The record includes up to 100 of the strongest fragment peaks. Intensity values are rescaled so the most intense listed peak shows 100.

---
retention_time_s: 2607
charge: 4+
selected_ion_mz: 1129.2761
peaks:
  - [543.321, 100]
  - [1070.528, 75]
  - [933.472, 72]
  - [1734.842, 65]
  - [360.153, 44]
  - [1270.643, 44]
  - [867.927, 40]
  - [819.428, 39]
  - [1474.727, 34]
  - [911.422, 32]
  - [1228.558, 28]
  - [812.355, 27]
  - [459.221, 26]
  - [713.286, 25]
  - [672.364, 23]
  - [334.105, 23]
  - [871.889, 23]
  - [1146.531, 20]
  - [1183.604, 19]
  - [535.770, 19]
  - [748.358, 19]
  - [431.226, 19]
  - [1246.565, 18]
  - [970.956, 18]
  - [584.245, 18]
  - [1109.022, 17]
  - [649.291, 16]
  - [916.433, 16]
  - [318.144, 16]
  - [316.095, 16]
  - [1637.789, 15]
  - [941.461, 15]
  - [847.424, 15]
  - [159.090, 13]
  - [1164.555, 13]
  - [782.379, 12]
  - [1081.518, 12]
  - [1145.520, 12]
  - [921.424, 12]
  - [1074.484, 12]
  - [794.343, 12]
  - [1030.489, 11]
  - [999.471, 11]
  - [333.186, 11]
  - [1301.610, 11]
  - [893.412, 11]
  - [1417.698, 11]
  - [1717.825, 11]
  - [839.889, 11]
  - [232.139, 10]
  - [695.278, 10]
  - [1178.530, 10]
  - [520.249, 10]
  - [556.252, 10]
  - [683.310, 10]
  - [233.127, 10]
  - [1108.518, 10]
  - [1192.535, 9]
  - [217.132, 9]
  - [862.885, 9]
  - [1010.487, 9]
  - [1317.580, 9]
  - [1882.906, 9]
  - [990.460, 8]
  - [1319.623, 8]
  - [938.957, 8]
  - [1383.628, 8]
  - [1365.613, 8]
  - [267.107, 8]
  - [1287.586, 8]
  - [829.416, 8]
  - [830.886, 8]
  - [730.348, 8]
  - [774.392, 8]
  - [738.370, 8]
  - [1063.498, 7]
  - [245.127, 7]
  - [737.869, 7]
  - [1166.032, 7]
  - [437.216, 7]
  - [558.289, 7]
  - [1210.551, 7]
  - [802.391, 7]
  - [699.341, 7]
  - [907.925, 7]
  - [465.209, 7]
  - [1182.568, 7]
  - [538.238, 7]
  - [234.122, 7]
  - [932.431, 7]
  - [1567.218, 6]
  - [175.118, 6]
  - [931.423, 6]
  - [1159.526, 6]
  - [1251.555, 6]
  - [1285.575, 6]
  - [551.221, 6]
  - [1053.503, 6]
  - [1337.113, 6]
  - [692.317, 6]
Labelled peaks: 159.090 is imm. W, 175.118 is y(1), 217.132 is int PF-28, 232.139 is y(2), 245.127 is int PF, 267.107 is int HE, 316.095 is b(3)-18, 318.144 is int GM[Oxidation]I, 333.186 is y(3), 334.105 is b(3), 360.153 is int PFD, 459.221 is int PFDV, 465.209 is int FPYG, 520.249 is b(5)-64, 535.770 is y(9)^2, 543.321 is y(5), 556.252 is a(5), 558.289 is int PFDVV, 584.245 is b(5), 649.291 is b(6)-64, 672.364 is y(6), 683.310 is b(12)-18^2, 692.317 is b(12)^2, 695.278 is b(6)-18, 713.286 is b(6), 737.869 is y(13)^2, 738.370 is y(13)^2 13C, 748.358 is b(7)-64, 794.343 is b(7)-18, 812.355 is b(7), 819.428 is y(7), 847.424 is b(8)-64, 862.885 is b(15)-18^2, 867.927 is y(15)^2, 871.889 is b(15)^2, 893.412 is b(8)-18, 911.422 is b(8), 921.424 is b(16)^2, 933.472 is y(8), 941.461 is y(16)^2, 970.956 is b(17)^2, 990.460 is b(18)-18^2, 999.471 is b(18)^2, 1010.487 is b(9)-64, 1053.503 is y(9)-17, 1070.528 is y(9), 1074.484 is b(9), 1081.518 is b(10)-64, 1108.518 is y(19)^2, 1109.022 is y(19)^2 13C, 1145.520 is b(10), 1166.032 is y(20)^2, 1178.530 is b(21)^2, 1182.568 is b(11)-64, 1183.604 is y(10), 1228.558 is b(11)-18, 1246.565 is b(11), 1270.643 is y(11), 1287.586 is y(22)^2, 1319.623 is b(12)-64, 1337.113 is y(23)^2, 1365.613 is b(12)-18, 1383.628 is b(12), 1474.727 is y(13), 1637.789 is y(14), 1717.825 is y(15)-17, 1734.842 is y(15)
Top hit: EGM[Oxidation]IHEVVYATHPFDVVGWDGYNFPYGFSIHNFEPITGR, very strong, 99%
Elemental formula: C211H289N51O59S | Theoretical neutral mass: 4513.0902 Da | Precursor error: -3.3 ppm | Intensity explained: 81% | Bond coverage: 30 of 38 | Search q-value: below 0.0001 | From protein: Homogentisate 1,2-dioxygenase (Fjoh_0728, A5FM05) | Measured neutral mass: 4513.075 Da | Order taken from the database: E1-M3, I4-H5, P13-D15, Y22-N23, G27-F28, P35-I36

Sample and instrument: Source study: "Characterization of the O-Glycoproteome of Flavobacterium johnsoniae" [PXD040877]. Material from Flavobacterium johnsoniae UW101 was analysed. Conditions of this sample: strain: UW101; material: soluble fraction; extract: SDS-PAGE gel bands, trypsin digest. Cleavage enzyme: trypsin. The experiment used Orbitrap Fusion Lumos as its mass spectrometer.